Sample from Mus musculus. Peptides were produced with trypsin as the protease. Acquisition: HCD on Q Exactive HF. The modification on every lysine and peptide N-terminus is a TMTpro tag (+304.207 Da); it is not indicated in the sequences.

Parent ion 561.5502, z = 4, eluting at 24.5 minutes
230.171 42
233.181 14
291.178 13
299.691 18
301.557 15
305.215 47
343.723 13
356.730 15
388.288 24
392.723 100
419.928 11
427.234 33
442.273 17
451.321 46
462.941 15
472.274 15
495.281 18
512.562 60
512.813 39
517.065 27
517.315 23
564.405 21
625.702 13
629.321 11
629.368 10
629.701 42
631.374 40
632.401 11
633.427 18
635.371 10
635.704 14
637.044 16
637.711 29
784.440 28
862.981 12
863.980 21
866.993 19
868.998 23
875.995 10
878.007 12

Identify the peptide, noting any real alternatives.
- HRADS[+79.9663]KES[+79.9663]LK | 0.99

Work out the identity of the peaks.
b2-NH3++ 291.18, b2++ 299.69, cleaved tag 305.22, b4++ 392.72, b5-H3PO4++ 427.23, b1+ 442.27, y1+ 451.32, y2+ 564.41, y3-H3PO4+ 633.43, b4+ 784.44

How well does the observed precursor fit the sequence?
Since the calculated m/z is 561.5496, the error works out to +1.0 ppm.